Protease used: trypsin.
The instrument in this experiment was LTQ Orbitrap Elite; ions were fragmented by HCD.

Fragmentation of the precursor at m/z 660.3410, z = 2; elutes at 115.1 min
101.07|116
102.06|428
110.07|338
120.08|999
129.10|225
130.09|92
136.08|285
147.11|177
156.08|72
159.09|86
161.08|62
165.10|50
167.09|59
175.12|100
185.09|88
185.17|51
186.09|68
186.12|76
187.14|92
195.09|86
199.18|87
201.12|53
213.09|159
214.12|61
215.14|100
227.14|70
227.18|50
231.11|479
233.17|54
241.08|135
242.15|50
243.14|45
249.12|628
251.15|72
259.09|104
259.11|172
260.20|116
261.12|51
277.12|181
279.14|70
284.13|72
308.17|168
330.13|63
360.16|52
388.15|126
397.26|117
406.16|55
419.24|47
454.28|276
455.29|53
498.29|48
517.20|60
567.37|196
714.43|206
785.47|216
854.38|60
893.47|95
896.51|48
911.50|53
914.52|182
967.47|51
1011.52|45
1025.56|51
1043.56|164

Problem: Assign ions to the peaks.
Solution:
m/z 147.11: y1 +K
m/z 260.20: y2 +L
m/z 397.26: y3 +H
m/z 454.28: y4 +G
m/z 567.37: y5 +L
m/z 714.43: y6 +F
m/z 785.47: y7 +A
m/z 914.52: y8 +E
m/z 1043.56: y9 +E
m/z 277.12: b2 +EF
m/z 406.16: b3 +E
m/z 129.10: y1-H2O
m/z 130.09: y1-NH3
m/z 896.51: y8-H2O
m/z 1025.56: y9-H2O
m/z 259.11: b2-H2O
m/z 388.15: b3-H2O
m/z 517.20: b4-H2O
m/z 102.06: a1
m/z 249.12: a2
m/z 167.09: GH-CO internal
m/z 195.09: GH internal
m/z 251.15: HL internal
m/z 308.17: LGH internal
m/z 330.13: EEA internal
m/z 110.07: imm(H)
m/z 120.08: imm(F)

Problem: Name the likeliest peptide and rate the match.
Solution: EFEEAFLGHLK
ID confidence: 99%